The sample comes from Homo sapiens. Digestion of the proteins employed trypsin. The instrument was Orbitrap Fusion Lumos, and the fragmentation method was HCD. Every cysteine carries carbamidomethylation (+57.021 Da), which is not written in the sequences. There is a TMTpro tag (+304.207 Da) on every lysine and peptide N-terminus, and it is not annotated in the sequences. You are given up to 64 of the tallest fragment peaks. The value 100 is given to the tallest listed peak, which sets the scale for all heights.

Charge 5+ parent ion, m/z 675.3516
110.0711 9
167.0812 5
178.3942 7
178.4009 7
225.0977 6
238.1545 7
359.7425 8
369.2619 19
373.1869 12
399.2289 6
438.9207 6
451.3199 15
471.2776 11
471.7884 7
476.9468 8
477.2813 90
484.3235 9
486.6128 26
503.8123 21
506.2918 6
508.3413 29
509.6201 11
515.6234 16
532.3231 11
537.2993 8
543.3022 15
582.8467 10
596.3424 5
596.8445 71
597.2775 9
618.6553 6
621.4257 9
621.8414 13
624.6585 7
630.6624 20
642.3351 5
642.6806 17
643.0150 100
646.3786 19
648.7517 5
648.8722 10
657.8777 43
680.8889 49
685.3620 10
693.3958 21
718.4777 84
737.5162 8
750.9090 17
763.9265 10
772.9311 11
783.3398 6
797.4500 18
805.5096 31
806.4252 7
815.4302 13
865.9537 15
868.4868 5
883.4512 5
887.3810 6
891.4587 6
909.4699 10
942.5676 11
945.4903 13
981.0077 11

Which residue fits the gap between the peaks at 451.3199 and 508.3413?
The difference is 57.0214, which corresponds to glycine (G), residue mass 57.0215.

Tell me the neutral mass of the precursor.
(m/z − 1.00728) × 5 = 3371.722 Da.

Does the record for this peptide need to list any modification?
Yes. Mods: phosphorylation on S8.

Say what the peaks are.
y1 +K 451.3199; y2 +G 508.3413; y3 +L 621.4257; y4 +P 718.4777; y4 2+ 359.7425; y5 +S 805.5096; y6 +H 942.5676; y6 2+ 471.7884; y9 2+ +PFQ 657.8777; y9 3+ 438.9207; y10 2+ +A 693.3958; y11 2+ +D 750.9090; y12 2+ +E 815.4302; y13 2+ +T 865.9537; y14 2+ +S 909.4699; b1 +K 737.5162; b1 2+ 369.2619; b4 2+ +PGD 503.8123; b5 2+ +G 532.3231; b6 2+ +E 596.8445; b7 2+ +V 646.3786; y9-H2O 2+ 648.8722; y12-H2O 2+ 806.4252; b8-H3PO4 2+ 680.8889; b10-H3PO4 2+ 772.9311; b13-H3PO4 2+ 945.4903; b14-H3PO4 2+ 981.0077; internal-HS 225.0977; internal-PFQ 373.1869; internal-PFQHS 597.2775; imm H 110.0711

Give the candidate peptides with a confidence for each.
KPGDGEVS(ph)PSTEDAPFQHSPLGK
How sure: high, 98%

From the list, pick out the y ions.
y1, y2, y3, y4, y5, y6, y9, y10, y11, y12, y13 and y14.

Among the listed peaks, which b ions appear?
b1, b4, b5, b6 and b7.

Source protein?
Germinal-center associated nuclear protein (MCM3AP, O60318), residues 520 to 542.